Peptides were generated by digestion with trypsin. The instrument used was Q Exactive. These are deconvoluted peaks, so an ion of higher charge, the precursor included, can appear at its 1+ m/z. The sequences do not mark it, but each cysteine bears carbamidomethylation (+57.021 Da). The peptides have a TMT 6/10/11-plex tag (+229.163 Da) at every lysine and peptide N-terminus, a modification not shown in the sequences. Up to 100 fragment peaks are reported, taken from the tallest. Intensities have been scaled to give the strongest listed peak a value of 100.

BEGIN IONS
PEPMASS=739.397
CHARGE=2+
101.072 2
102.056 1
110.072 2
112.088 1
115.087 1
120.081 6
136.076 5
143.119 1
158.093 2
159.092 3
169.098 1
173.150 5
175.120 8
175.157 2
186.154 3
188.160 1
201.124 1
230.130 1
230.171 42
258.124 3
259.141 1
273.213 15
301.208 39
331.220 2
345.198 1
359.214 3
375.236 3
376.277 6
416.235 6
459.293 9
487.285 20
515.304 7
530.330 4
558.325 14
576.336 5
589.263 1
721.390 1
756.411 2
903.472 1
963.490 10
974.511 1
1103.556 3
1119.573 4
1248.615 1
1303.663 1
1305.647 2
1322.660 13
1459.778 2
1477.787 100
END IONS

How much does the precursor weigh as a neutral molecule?
From (m/z − 1.00728) × 2 we get 1476.779 Da.

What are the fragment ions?
y1 at 175.120; y3 at 375.236; y9 at 963.490; y11 at 1119.573; b1 at 359.214; b2 at 416.235; b3 at 515.304; b6 at 756.411; b7 at 903.472; b8 at 974.511; b9 at 1103.556; b11 at 1303.663; y1-17 at 158.093; y2-17 at 259.141; a1 at 331.220; precursor at 1477.787; imm. E at 102.056; imm. R-17 at 112.088; imm. F at 120.081; tag ion at 230.171

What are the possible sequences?
EGVPGSFAEVTR (0.99)

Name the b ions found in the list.
b1, b2, b3, b6, b7, b8, b9 and b11.

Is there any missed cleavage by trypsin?
None present.

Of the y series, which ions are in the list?
y1, y3, y9 and y11.